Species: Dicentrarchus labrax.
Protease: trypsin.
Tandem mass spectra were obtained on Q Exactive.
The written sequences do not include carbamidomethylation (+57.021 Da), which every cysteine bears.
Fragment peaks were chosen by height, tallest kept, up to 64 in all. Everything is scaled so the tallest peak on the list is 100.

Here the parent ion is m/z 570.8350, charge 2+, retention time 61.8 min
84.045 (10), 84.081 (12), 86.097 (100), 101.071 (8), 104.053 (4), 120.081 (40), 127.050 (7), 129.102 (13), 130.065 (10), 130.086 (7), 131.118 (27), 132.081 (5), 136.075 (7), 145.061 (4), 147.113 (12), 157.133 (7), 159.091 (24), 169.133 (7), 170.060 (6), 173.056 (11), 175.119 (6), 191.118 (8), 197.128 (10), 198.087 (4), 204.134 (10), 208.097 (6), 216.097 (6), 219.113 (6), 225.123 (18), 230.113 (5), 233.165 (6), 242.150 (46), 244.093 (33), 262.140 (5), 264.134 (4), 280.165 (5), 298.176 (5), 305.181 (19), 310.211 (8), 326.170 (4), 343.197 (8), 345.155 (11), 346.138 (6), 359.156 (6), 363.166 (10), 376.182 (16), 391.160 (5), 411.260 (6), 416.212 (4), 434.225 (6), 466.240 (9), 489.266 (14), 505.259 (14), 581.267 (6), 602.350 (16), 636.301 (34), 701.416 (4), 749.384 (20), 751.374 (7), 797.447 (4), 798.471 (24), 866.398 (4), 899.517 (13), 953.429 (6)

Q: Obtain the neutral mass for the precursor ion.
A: The neutral mass is 1139.655 Da, from (m/z − 1.00728) × 2.

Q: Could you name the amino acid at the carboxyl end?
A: Lysine, K.

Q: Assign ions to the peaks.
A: 84.045 = Q-17 immonium, 84.081 = K-17 immonium, 86.097 = L/I immonium, 101.071 = Q immonium, 129.102 = y1-18, 130.086 = y1-17, 147.113 = y1, 225.123 = b2-17, 242.150 = b2, 262.140 = y2, 280.165 = internal TPV-18, 298.176 = internal TPV, 310.211 = internal PVL, 326.170 = b3-17, 343.197 = b3, 359.156 = y3-17, 376.182 = y3, 411.260 = internal TPVL, 489.266 = y4, 602.350 = y5, 701.416 = y6, 798.471 = y7, 899.517 = y8

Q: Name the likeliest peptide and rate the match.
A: LQTPVLINDK - 0.99

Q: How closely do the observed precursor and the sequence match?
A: We calculate m/z 570.8348, so the error is +0.4 ppm.